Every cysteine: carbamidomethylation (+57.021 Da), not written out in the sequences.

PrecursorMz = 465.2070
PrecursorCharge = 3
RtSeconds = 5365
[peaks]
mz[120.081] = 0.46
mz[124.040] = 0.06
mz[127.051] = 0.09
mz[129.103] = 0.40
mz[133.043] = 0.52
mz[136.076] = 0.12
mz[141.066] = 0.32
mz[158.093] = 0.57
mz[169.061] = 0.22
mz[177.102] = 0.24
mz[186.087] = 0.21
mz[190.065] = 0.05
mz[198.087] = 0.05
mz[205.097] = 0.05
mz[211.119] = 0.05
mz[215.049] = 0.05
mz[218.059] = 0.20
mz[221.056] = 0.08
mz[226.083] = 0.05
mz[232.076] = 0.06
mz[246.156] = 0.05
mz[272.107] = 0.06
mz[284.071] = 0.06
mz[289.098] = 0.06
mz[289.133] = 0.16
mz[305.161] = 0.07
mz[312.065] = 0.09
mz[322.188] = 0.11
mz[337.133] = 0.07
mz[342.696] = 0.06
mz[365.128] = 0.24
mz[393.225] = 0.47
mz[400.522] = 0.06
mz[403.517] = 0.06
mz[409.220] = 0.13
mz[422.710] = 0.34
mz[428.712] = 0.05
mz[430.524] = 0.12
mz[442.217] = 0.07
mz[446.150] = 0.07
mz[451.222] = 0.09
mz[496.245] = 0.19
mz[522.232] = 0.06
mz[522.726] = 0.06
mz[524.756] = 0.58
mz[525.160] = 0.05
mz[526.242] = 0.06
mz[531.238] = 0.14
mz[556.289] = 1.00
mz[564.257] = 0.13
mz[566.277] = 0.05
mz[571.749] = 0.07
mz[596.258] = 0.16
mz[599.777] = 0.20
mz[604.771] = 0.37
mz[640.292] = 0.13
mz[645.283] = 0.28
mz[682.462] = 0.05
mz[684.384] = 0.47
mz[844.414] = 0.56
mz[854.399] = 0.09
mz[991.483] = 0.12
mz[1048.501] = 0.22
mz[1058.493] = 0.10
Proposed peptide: NACGFCKYARF, secure
Modified residues: only the fixed ones; Formula: C61H88N18O16S2; Theoretical neutral mass: 1392.6067 Da; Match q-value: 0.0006; Order taken from the database: R10-F11
Fragment annotation: [(120.08, "immonium F"), (133.04, "immonium C(cam)"), (136.08, "immonium Y"), (158.09, "a2"), (169.06, "b2-NH3"), (177.10, "internal-GF-CO"), (186.09, "b2"), (190.07, "internal-CG-CO"), (205.10, "internal-GF"), (218.06, "internal-CG"), (232.08, "internal-AC"), (289.10, "internal-ACG"), (289.13, "internal-CK"), (305.16, "y2-NH3"), (322.19, "y2"), (342.70, "y5++"), (365.13, "internal-CGF"), (393.23, "y3"), (403.52, "y9+++"), (422.71, "y6++"), (496.25, "y7++"), (524.76, "y8++"), (525.16, "internal-CGFC"), (556.29, "y4"), (596.26, "y9-NH3++"), (604.77, "y9++"), (640.29, "y10++"), (684.38, "y5"), (844.41, "y6"), (991.48, "y7"), (1048.50, "y8")]

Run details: Protease used: Asp-N. The mass spectrometer used was Orbitrap Exploris 480, with HCD as the fragmentation method.